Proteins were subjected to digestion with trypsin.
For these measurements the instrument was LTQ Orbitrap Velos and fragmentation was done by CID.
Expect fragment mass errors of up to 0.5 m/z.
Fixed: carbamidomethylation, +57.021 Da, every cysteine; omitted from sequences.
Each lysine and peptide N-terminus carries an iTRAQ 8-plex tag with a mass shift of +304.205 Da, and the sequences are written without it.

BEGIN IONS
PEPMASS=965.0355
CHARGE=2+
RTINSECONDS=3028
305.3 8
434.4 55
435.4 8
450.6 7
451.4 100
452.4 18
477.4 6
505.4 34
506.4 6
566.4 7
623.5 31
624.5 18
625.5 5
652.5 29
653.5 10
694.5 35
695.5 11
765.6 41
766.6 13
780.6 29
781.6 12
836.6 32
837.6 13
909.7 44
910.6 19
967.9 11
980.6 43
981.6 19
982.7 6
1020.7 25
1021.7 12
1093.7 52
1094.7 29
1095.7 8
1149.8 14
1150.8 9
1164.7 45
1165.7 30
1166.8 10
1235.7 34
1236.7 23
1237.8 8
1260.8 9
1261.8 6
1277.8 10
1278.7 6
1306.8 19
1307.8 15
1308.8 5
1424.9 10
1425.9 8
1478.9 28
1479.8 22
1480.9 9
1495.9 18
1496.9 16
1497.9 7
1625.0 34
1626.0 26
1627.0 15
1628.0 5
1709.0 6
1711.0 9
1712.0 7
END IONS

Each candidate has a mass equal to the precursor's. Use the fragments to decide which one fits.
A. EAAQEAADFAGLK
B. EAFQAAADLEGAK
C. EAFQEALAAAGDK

Which one? C, EAFQEALAAAGDK. The b and y ion matches total 9 for A, 10 for B and 22 for C.

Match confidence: fairly high, 90%
Peak identities:
y1 +K 451.4
y2 +D 566.4
y3 +G 623.5
y4 +A 694.5
y5 +A 765.6
y6 +A 836.6
y8 +AL 1020.7
y9 +E 1149.8
y10 +Q 1277.8
y11 +F 1424.9
y12 +A 1495.9
b1 +E 434.4
b2 +A 505.4
b3 +F 652.5
b4 +Q 780.6
b5 +E 909.7
b6 +A 980.6
b7 +L 1093.7
b8 +A 1164.7
b9 +A 1235.7
b10 +A 1306.8
b12 +GD 1478.9
y10-NH3 1260.8
a2 477.4
b1 13C 435.4
y1 13C 452.4
b2 13C 506.4
b3 13C 653.5
y4 13C 695.5
y5 13C 766.6
b4 13C 781.6
y6 13C 837.6
b5 13C 910.6
b6 13C 981.6
y8 13C 1021.7
b7 13C 1094.7
y9 13C 1150.8
b8 13C 1165.7
b9 13C 1236.7
y10-NH3 13C 1261.8
y10 13C 1278.7
b10 13C 1307.8
y11 13C 1425.9
b12 13C 1479.8
y12 13C 1496.9